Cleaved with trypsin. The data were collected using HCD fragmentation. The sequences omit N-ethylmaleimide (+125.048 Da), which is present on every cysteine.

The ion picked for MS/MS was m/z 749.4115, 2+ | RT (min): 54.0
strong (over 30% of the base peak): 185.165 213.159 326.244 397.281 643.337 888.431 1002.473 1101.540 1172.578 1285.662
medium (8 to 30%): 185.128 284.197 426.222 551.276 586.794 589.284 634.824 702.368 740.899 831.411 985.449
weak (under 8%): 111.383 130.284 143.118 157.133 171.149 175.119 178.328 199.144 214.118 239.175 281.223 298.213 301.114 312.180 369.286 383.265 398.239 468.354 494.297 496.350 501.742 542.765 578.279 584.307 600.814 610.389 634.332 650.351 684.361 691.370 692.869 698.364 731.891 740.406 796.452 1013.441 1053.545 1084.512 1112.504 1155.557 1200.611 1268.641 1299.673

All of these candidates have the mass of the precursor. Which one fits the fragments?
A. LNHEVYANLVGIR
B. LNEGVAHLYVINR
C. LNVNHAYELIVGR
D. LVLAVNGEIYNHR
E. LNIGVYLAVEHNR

Chosen: D (LVLAVNGEIYNHR).

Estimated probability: 99%
Peak assignments: {"157.133": "internal LA-CO", "175.119": "y1", "185.128": "internal LA", "185.165": "a2", "213.159": "b2", "214.118": "internal VN", "284.197": "internal VLA", "301.114": "internal NGE", "312.180": "y2", "326.244": "b3", "369.286": "a4", "383.265": "internal VLAV", "397.281": "b4", "398.239": "internal LAVN", "426.222": "y3", "468.354": "a5", "496.350": "b5", "501.742": "y8²⁺", "542.765": "y9-NH3²⁺", "551.276": "y9²⁺", "578.279": "y10-NH3²⁺", "586.794": "y10²⁺", "589.284": "y4", "610.389": "b6", "634.332": "y11-H2O²⁺", "634.824": "y11-NH3²⁺", "643.337": "y11²⁺", "684.361": "y12-NH3²⁺", "692.869": "y12²⁺", "702.368": "y5", "740.406": "parent-H2O²⁺", "740.899": "parent-NH3²⁺", "796.452": "b8", "831.411": "y6", "888.431": "y7", "985.449": "y8-NH3", "1002.473": "y8", "1084.512": "y9-NH3", "1101.540": "y9", "1155.557": "y10-NH3", "1172.578": "y10", "1268.641": "y11-NH3", "1285.662": "y11"}